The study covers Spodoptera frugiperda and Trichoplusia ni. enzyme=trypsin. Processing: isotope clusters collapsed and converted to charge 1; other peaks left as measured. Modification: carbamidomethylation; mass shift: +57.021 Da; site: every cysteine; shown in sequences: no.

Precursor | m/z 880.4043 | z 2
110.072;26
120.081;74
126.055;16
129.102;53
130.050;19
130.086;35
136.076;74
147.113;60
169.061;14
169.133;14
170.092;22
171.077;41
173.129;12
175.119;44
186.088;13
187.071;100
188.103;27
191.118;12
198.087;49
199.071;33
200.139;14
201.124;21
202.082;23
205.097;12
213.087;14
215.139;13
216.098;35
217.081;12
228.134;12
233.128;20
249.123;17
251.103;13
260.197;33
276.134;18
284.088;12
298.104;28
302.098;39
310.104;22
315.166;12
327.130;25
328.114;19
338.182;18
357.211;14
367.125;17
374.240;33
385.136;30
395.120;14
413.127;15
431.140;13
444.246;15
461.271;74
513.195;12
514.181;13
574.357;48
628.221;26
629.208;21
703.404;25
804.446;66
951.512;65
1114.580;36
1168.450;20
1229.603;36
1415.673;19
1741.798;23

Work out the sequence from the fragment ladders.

Precursor m/z 880.4043, charge 2+, neutral mass 1758.794 Da.

y series, C-terminal residue first, counted from water plus a proton (19.018):
y1 147.113: +128.095 = K
y2 260.197: +113.084 = L/I
y3 374.240: +114.043 = N
y4 461.271: +87.031 = S
y5 574.357: +113.086 = L/I
y6 703.404: +129.047 = E
y7 804.446: +101.042 = T
y8 951.512: +147.066 = F
y9 1114.580: +163.068 = Y
y10 1229.603: +115.023 = D
y? 1415.673: +186.070 = a gap that may be W, or A + D, or E + G (this step gives no order)
Whole peptide (MH+) minus the last y ion: 344.13 = a stretch of undetermined residues

That gives <gap 344.13><gap 186.070>DYFTELSNLK; these steps do not settle the rest. L is written for L/I.

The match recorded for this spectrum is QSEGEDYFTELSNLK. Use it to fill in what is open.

- QSE: calculated 344.133, observed 344.13
- GE: calculated 186.064, observed 186.070
Whole peptide: calculated 1758.795 Da, measured 1758.794.

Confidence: secure
Fragment ions:
- y1, 147.113
- y2, 260.197
- y3, 374.240
- y4, 461.271
- y5, 574.357
- y6, 703.404
- y7, 804.446
- y8, 951.512
- y9, 1114.580
- y10, 1229.603
- y12, 1415.673
- b2, 216.098
- y1-H2O, 129.102
- y1-NH3, 130.086
- y3-NH3, 357.211
- y4-NH3, 444.246
- b2-H2O, 198.087
- b2-NH3, 199.071
- b3-H2O, 327.130
- b3-NH3, 328.114
- b4-NH3, 385.136
- b5-H2O, 513.195
- b5-NH3, 514.181
- b6-H2O, 628.221
- b6-NH3, 629.208
- b10-H2O, 1168.450
- a2, 188.103
- internal EG-H2O, 169.061
- internal LS-CO, 173.129
- internal EG, 187.071
- internal NL-CO, 200.139
- internal LS, 201.124
- internal SN, 202.082
- internal SE, 217.081
- internal NL, 228.134
- internal FT, 249.123
- internal GED-H2O, 284.088
- internal GED, 302.098
- internal LSN, 315.166
- internal EGED, 431.140
- Imm-F, 120.081
- Imm-Y, 136.076